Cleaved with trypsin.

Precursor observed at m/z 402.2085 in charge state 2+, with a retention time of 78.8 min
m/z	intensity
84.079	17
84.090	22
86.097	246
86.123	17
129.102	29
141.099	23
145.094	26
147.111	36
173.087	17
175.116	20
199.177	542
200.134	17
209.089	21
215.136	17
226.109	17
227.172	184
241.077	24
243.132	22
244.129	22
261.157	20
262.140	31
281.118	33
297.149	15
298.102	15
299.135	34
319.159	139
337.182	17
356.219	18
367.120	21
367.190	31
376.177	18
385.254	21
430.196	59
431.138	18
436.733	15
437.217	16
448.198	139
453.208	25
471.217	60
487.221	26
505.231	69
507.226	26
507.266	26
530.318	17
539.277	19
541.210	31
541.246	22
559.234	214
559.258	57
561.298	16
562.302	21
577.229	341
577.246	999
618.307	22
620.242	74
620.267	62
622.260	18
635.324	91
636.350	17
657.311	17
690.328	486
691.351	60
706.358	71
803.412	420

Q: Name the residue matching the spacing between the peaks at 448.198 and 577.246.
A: The interval measures 129.048 and matches glutamate (E), residue mass 129.043.

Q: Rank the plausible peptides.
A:
1. LIEEGDK	almost certain

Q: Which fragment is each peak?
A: immonium K-NH3 at 84.079; immonium L/I at 86.097; y1-H2O at 129.102; y1 at 147.111; a2 at 199.177; internal-IE-CO at 215.136; b2 at 227.172; internal-IE at 243.132; y2-H2O at 244.129; y2 at 262.140; y3 at 319.159; b3 at 356.219; y4-H2O at 430.196; internal-EEGD at 431.138; y4 at 448.198; y5-H2O at 559.234; y5 at 577.246; b6 at 657.311; y6 at 690.328; parent at 803.412